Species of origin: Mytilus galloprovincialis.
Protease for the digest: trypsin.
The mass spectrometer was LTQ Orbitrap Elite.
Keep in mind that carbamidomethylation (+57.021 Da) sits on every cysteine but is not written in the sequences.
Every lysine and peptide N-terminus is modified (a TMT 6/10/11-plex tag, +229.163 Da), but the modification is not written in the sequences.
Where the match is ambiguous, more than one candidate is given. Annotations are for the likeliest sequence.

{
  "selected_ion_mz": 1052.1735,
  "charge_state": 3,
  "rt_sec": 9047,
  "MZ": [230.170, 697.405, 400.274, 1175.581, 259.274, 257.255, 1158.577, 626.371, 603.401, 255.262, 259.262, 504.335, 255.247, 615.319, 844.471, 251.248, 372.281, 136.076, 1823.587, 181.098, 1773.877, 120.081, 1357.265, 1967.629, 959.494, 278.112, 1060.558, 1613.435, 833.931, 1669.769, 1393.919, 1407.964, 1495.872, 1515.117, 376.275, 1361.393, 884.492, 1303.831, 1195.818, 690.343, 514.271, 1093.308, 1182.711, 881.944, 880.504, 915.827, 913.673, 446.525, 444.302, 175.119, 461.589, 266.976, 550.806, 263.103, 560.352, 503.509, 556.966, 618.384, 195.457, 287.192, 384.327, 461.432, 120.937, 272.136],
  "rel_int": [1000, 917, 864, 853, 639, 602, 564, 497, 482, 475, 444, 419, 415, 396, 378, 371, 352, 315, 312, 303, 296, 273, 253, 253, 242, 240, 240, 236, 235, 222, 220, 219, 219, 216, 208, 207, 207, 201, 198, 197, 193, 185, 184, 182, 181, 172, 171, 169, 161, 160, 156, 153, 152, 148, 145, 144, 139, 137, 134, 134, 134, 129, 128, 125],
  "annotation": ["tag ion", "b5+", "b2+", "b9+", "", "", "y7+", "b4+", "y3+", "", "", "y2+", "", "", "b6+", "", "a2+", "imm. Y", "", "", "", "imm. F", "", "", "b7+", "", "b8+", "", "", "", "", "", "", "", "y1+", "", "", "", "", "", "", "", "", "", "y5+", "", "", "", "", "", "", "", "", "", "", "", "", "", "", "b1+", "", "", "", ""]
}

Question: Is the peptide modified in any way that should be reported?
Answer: No reportable modification.

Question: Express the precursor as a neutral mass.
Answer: 3153.499 Da, which is the difference m/z − 1.00728 multiplied by 3.

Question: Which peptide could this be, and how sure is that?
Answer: GLPEAFDTDPTVCSNYDYNYVQK
Match probability: 99%
Other contenders: none found

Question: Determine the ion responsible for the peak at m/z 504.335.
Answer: That's y2+ at m/z 504.335, in other words the last 2 residues (QK), charge 1+.

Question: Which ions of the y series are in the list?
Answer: y1, y2, y3, y5 and y7.

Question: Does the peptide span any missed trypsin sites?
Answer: None.

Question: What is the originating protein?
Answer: Sulfide:quinone oxidoreductase, mitochondrial (MGAL_10B057664, A0A8B6H7H1), residues 145 to 167 (other genes whose proteins hold it: 1).